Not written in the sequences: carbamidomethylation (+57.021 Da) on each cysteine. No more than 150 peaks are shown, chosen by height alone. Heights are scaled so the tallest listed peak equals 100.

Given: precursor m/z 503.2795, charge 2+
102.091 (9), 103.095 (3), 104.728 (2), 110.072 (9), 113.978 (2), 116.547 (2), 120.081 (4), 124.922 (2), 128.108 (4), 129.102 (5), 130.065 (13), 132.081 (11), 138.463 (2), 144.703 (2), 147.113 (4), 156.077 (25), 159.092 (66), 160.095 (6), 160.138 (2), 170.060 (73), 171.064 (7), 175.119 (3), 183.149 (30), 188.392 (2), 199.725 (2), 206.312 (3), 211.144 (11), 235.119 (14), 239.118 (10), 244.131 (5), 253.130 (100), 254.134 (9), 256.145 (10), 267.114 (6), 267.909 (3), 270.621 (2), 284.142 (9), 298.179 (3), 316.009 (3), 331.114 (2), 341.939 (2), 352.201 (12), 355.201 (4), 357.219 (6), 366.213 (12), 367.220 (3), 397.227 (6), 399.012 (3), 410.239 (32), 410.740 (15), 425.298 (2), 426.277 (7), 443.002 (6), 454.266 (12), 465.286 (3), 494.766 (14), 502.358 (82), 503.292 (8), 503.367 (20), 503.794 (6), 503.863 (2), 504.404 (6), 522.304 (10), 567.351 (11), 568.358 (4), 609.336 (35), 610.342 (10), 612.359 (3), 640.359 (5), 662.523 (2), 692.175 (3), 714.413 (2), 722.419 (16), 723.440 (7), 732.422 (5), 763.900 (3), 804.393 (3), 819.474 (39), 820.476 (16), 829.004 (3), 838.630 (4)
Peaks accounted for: {"156.077": "y1 +H", "253.130": "y2 +P", "366.213": "y3 +L", "465.286": "y4 +V", "522.304": "y5 +G", "609.336": "y6 +S", "722.419": "y7 +I", "819.474": "y8 +P", "410.239": "y8^2", "284.142": "b2 +WP", "397.227": "b3 +I", "235.119": "y2-H2O", "256.145": "a2", "494.766": "parent-NH3^2", "183.149": "internal-PI-CO", "211.144": "internal-PI", "244.131": "internal-SGV", "298.179": "internal-PIS", "454.266": "internal-PISGV", "567.351": "internal-PISGVL", "110.072": "Imm-H", "159.092": "Imm-W", "160.095": "Imm-W+i", "254.134": "y2+i", "367.220": "y3+i", "410.740": "y8^2+i", "568.358": "internal-PISGVL+i", "610.342": "y6+i", "820.476": "y8+i"}
Peptide candidates:
* WPISGVLPH (99%)
Mods: none
Elemental formula: C49H72N12O11
Calculated mass: 1004.5444 Da
Organism: Homo sapiens
Observed mass: 1004.544 Da

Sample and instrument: The biological source of the sample is Homo sapiens. MS2 fragmentation method: HCD.